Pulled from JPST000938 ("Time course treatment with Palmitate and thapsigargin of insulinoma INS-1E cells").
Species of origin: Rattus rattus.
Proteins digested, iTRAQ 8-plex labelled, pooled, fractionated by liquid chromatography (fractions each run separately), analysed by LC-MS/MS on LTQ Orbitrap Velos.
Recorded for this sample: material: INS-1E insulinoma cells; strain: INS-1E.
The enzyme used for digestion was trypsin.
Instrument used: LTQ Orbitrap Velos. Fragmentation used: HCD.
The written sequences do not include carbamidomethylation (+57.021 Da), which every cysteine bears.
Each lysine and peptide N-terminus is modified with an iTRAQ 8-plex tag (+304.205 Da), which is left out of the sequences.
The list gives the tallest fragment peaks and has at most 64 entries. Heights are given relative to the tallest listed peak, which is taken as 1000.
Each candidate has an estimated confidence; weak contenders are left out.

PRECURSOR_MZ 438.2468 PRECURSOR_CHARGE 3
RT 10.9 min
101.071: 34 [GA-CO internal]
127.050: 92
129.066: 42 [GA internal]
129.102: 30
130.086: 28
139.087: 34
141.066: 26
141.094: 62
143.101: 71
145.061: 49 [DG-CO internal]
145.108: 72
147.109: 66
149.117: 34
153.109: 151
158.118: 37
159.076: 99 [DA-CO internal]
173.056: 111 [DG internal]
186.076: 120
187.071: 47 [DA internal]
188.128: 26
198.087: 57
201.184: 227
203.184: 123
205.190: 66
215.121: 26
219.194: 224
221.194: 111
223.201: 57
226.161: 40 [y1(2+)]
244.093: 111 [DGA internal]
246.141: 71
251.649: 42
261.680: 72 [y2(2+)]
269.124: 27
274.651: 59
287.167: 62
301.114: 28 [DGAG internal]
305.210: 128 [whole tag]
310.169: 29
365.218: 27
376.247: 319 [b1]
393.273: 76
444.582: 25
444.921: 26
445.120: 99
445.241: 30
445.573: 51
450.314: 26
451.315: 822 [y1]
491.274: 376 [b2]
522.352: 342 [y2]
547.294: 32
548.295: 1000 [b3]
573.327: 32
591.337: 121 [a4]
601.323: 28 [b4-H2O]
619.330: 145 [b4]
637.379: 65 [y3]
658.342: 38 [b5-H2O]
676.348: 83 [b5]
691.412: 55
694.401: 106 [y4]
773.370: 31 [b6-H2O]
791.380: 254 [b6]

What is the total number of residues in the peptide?
8 residues long.

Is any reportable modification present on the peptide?
No modification to report.

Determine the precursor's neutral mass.
1311.719 Da [(m/z − 1.00728) × 3].

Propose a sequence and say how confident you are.
ADGAGDAK
Confidence: almost certain
Next best: none in contention

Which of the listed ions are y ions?
y1, y2, y3 and y4.

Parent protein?
Non-histone chromosomal protein HMG-17 (Hmgn2, P18437, Rattus norvegicus), residues 83 to 90 (other genes whose proteins hold it: 1).